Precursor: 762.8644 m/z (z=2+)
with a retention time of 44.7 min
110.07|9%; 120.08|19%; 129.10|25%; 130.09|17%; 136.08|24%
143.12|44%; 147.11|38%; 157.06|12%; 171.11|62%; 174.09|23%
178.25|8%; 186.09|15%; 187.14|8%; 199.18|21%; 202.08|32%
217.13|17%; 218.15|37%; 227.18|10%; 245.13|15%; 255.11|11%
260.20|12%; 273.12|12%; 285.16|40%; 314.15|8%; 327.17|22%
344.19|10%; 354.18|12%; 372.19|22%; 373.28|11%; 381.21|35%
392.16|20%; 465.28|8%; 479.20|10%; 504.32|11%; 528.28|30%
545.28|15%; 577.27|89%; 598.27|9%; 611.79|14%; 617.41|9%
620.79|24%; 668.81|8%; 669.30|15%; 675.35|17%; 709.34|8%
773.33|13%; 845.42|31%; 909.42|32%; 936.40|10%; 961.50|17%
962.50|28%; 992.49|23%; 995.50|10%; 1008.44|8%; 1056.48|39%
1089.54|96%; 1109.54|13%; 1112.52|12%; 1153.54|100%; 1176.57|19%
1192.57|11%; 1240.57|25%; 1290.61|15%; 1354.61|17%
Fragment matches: 1153.54 = y(9) | 1089.54 = y(9)-CH4SO | 577.27 = y(9)++ | 171.11 = b(2) | 143.12 = a(2) | 285.16 = b(3) | 1056.48 = y(8) | 147.11 = y(1) | 218.15 = y(2) | 381.21 = y(3) | 909.42 = y(7) | 202.08 = internal-NS | 845.42 = y(7)-CH4SO | 528.28 = y(4) | 1240.57 = y(10) | 129.10 = y(1)-H2O | 620.79 = y(10)++ | 136.08 = imm. Y | 992.49 = y(8)-CH4SO | 174.09 = internal-NS-CO | 372.19 = b(4) | 392.16 = internal-PFM[+15.9949] | 1176.57 = y(10)-CH4SO | 120.08 = imm. F | 130.09 = y(1)-NH3 | 217.13 = internal-PF-CO | 1354.61 = y(11) | 675.35 = y(5) | 1290.61 = y(11)-CH4SO | 245.13 = internal-PF | 545.28 = y(9)-CH4SO++ | 669.30 = y(11)-NH3++ | 186.09 = internal-AN | 611.79 = y(10)-H2O++ | 773.33 = internal-PFM[+15.9949]SFF | 273.12 = internal-ANS | 354.18 = b(4)-H2O | 255.11 = internal-ANS-H2O | 344.19 = a(4) | 479.20 = internal-SPFM[+15.9949] | 668.81 = y(11)-H2O++
Potential peptides:
  VANSPFM[+15.9949]SFFYAK 99%
Mods: oxidation on M7; Monoisotopic mass: 1523.7119 Da; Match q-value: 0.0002; Residues the ladder does not order: V1-A2, M7-S8

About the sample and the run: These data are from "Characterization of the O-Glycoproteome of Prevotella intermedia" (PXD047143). Sample organism: Prevotella intermedia ATCC 25611 = DSM 20706. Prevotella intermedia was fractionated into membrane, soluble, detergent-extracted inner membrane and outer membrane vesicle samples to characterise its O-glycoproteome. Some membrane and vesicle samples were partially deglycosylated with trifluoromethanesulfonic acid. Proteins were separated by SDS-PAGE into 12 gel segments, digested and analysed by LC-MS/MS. Conditions of this sample: strain: ATCC 25611. Cleavage enzyme: trypsin. Tandem mass spectra were obtained on Orbitrap Fusion Lumos.